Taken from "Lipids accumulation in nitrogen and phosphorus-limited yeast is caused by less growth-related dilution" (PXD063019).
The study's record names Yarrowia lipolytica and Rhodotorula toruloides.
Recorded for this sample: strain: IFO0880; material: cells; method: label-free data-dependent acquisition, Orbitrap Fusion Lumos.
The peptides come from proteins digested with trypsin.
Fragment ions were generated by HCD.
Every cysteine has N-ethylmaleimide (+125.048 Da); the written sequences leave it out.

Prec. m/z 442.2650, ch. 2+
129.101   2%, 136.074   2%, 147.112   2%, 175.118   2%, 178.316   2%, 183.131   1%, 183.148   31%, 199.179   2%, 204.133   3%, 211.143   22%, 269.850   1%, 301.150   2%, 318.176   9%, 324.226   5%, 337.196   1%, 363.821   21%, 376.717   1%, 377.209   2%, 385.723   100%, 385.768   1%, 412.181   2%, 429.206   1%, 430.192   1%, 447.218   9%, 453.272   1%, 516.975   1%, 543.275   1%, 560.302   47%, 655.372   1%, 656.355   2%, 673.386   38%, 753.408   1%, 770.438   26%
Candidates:
  LPIIENGK (firm)
Modifications: none
Molecular formula: C40H70N10O12
Calculated mass: 882.5175 Da
Error: -2.3 ppm
Intensity explained: 90%
Backbone bonds with an ion: 7 of 7
Peak assignments:
ion	m/z
y7++	385.723
y5	560.302
y6	673.386
a2	183.148
y7	770.438
b2	211.143
y3	318.176
y4	447.218
b3	324.226
y2	204.133
y1-H2O	129.101
y3-NH3	301.150
y6-NH3	656.355
y1	147.112
y7-NH3++	377.209
PIIE internal	453.272
y6++	337.196
y7-NH3	753.408
y7-H2O++	376.717
y4-H2O	429.206
y4-NH3	430.192
y5-NH3	543.275
y6-H2O	655.372